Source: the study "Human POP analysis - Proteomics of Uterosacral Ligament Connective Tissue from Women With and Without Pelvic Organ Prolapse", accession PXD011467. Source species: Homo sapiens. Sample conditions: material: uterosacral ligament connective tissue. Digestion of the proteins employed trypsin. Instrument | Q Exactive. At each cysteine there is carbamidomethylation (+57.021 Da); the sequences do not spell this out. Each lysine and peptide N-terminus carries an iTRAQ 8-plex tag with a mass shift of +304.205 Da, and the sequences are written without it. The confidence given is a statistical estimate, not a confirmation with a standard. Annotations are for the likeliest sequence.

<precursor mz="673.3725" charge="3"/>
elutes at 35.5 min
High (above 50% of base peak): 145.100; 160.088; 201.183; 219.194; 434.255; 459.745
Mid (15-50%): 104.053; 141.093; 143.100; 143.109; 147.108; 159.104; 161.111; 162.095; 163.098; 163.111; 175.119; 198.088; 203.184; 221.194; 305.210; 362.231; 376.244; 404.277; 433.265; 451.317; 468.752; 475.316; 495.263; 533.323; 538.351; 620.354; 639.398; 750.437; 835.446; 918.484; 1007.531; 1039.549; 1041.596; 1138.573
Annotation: [(104.053, "imm M"), (305.210, "intact tag"), (434.255, "b1"), (451.317, "y1"), (533.323, "b2"), (538.351, "y2"), (620.354, "b3"), (639.398, "y3"), (750.437, "y4-NH3"), (835.446, "b5"), (918.484, "b6-H2O"), (1007.531, "b7"), (1138.573, "b8")]
Interpretation: EVSTNTAMIQTSK [secure, 99%]
Modifications: only the fixed ones; Error: -0.9 ppm; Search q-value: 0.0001; Organism: Homo sapiens; Observed mass: 2017.096 Da; Order not shown by the fragments: T4-N5, T6-A7, I9-Q10